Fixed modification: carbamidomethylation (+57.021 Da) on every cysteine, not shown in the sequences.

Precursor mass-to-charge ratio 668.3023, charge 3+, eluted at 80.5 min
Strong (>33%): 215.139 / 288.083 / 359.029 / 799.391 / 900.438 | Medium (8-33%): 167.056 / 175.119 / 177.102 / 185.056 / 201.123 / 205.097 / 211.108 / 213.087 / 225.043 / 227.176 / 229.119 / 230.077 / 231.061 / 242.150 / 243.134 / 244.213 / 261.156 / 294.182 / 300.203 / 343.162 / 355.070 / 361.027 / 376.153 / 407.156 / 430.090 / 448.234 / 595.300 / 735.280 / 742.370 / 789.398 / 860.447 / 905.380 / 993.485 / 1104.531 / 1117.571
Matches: {"EIPDYIGYFGLDEDDNK": "90%"}
PTMs: none; Chemical formula: C90H127N19O33; Precursor error: +0.4 ppm; Matched intensity: 14%; Bonds covered: 4 of 16; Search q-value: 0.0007; Precursor neutral mass: 2001.885 Da
Fragment annotation: a(2) (215.139); b(2) (243.134); y(2) (261.156); y(6) (735.280); y(8) (905.380)

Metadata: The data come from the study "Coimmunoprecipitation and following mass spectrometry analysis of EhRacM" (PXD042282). Sample origin: Entamoeba histolytica HM-1:IMSS. Recorded for this sample: strain: HM-1:IMSS; material: trophozoites; genotype: HA-EhRacM overexpression; treatment: DSP crosslinking; medium: BIS medium; extract: anti-HA co-immunoprecipitation eluate. Enzyme: trypsin. Instrument = Orbitrap Fusion Lumos.